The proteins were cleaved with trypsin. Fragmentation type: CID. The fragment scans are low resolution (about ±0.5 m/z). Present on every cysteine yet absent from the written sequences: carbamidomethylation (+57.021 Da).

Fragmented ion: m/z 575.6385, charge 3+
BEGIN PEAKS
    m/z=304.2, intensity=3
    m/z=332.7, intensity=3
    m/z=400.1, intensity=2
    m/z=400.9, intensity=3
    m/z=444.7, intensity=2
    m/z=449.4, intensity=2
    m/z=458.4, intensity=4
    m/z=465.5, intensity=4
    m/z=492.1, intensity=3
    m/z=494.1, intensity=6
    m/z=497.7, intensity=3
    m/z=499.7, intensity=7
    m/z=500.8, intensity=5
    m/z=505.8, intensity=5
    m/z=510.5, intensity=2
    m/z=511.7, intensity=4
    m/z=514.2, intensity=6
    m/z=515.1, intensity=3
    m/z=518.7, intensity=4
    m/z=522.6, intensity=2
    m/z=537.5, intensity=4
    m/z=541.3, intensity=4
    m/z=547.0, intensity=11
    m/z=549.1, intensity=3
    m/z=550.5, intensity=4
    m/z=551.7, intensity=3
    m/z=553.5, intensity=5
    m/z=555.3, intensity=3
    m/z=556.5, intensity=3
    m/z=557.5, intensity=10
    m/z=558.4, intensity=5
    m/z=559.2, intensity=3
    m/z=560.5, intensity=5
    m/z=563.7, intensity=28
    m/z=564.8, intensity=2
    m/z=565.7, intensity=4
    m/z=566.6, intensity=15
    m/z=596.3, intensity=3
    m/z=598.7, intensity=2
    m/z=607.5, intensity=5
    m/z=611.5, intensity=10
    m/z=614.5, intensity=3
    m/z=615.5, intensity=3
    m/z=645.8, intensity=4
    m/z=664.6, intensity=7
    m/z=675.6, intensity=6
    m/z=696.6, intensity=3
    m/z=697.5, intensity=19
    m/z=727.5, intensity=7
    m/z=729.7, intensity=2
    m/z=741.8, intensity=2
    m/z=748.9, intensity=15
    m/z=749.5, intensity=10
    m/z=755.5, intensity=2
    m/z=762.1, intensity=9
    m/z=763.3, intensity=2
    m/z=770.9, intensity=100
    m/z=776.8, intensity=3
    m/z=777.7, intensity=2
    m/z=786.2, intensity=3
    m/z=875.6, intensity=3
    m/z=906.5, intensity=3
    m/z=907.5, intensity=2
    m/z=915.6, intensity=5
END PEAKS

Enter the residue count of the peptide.
It contains 15 residues.

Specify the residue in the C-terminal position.
Lysine, written K.

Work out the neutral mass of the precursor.
First m/z − 1.00728, then × 3: 1723.894 Da.

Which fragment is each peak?
y13(2+) = 770.9, y6 = 697.5, y13-18(2+) = 762.1, b8 = 915.6, b5 = 550.5

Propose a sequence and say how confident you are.
AISYDK[Label:13C(6)15N(2)]NDITQEAIK[Label:13C(6)15N(2)] (firm)

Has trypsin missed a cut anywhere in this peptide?
No site was missed.

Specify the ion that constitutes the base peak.
That peak, m/z 770.9, is y13(2+): the last 13 residues (SYDKNDITQEAIK), charge 2+.